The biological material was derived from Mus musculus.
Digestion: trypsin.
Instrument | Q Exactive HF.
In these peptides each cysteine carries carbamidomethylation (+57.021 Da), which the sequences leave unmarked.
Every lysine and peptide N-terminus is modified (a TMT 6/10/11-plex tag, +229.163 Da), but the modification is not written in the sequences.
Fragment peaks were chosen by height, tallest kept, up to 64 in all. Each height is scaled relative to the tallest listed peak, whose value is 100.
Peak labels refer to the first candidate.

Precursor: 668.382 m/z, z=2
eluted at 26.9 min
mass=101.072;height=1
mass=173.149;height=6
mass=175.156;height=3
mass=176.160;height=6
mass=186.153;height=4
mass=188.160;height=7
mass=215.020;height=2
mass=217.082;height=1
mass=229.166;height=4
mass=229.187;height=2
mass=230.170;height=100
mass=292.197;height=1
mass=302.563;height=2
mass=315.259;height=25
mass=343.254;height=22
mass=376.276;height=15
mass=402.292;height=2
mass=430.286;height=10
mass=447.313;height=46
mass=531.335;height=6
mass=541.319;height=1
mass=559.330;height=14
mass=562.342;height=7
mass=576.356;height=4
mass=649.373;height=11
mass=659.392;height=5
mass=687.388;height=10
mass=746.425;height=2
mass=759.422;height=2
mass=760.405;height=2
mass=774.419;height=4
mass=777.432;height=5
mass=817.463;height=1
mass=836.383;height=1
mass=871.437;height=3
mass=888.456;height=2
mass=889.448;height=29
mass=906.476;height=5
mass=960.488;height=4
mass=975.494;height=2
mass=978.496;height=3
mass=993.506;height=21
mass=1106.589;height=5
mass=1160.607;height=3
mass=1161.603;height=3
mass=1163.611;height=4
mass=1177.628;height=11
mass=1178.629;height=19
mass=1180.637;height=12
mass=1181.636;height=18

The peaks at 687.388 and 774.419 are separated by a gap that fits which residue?
The residue mass of serine (S) is 87.032, which matches the gap of 87.031.

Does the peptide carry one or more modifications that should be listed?
No modifications to list.

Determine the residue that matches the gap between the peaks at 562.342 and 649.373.
Spacing 87.031 -> serine (S), residue mass 87.032.

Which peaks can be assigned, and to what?
376.276 y1
447.313 y2
562.342 y3
649.373 y4
777.432 y5
906.476 y6
993.506 y7
343.254 b1
430.286 b2
559.330 b3
687.388 b4
774.419 b5
889.448 b6
960.488 b7
759.422 y5-H2O
760.405 y5-NH3
888.456 y6-H2O
975.494 y7-H2O
541.319 b3-H2O
871.437 b6-H2O
315.259 a1
402.292 a2
531.335 a3
659.392 a4
746.425 a5
217.082 SE internal
101.072 immonium Q
230.170 cleaved tag

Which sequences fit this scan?
ISEQSDAK (prob. 0.99)

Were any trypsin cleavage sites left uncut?
Zero missed sites.

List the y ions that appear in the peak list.
y1, y2, y3, y4, y5, y6 and y7.

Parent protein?
ATP synthase F(1) complex subunit alpha, mitochondrial (Atp5f1a, Q03265), residues 532 to 539.

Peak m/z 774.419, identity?
m/z 774.419 is due to b5, that is, the first 5 residues (ISEQS), charge 1+.